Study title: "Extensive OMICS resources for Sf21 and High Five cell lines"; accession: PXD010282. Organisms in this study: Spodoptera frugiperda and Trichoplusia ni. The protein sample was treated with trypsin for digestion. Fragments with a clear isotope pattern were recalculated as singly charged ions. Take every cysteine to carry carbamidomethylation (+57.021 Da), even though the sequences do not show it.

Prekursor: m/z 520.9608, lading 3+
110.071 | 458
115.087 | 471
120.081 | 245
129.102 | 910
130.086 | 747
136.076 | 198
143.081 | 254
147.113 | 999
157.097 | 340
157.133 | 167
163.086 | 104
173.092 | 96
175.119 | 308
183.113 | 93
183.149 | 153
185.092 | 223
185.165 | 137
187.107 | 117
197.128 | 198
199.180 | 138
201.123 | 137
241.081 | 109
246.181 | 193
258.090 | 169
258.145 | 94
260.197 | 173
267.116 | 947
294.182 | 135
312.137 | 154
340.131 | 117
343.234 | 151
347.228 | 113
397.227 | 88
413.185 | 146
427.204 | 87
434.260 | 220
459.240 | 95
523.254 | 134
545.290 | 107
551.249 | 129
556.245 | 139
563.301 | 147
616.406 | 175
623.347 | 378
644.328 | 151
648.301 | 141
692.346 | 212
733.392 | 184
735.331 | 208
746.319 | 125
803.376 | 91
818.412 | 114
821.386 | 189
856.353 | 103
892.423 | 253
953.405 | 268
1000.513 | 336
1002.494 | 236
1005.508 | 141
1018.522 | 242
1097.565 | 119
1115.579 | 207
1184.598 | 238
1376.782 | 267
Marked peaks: 147.113 y1 +K; 246.181 y2 +V; 616.406 y6; 1376.782 y12; 185.092 b2 +SP; 735.331 b6; 1002.494 b9 +PIG; 1115.579 b10 +L; 129.102 y1-H2O; 130.086 y1-NH3; 1097.565 b10-H2O; 1184.598 b11-H2O; 157.097 a2; 258.145 int GLS; 551.249 int HRPC; 648.301 int PHRPC; 110.071 H immonium
Top candidate: SPHRPCPIGLSLVK (prob. 0.99)
Formula: C69H117N21O18S | Intensity explained: 39% | Backbone bonds with an ion: 7 of 13 | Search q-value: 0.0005 | Observed mass: 1559.861 Da